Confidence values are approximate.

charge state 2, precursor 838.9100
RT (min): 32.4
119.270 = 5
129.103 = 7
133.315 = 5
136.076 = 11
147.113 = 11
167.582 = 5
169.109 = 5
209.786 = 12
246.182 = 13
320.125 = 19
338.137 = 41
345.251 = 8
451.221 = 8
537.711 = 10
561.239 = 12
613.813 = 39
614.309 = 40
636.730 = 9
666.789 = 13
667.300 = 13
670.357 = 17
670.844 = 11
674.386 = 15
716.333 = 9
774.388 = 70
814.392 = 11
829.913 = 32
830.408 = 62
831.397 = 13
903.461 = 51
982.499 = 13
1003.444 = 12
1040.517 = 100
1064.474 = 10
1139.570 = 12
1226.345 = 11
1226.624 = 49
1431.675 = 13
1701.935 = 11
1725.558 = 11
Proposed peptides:
1. SSYISVHNDSNQVVK (confidence 90%)
Mods: none
Precursor error: -6.6 ppm
Bonds covered: 8 of 14
Organism: Homo sapiens
Order taken from the database: S1-Y3, S5-V6, N8-D9, S10-Q12
Interpreted peaks: {"147.113": "y1", "246.182": "y2", "345.251": "y3", "674.386": "y6", "903.461": "y8", "1040.517": "y9", "1226.624": "y11", "613.813": "y11^2", "670.357": "y12^2", "338.137": "b3", "451.221": "b4", "774.388": "b7", "1003.444": "b9", "666.789": "b12^2", "1431.675": "b13", "716.333": "b13^2", "129.103": "y1-H2O", "320.125": "b3-H2O", "829.913": "parent-H2O^2", "830.408": "parent-NH3^2", "136.076": "immonium Y", "614.309": "y11^2 13C"}

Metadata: This sample is of Homo sapiens origin. Fragmentation technique: HCD.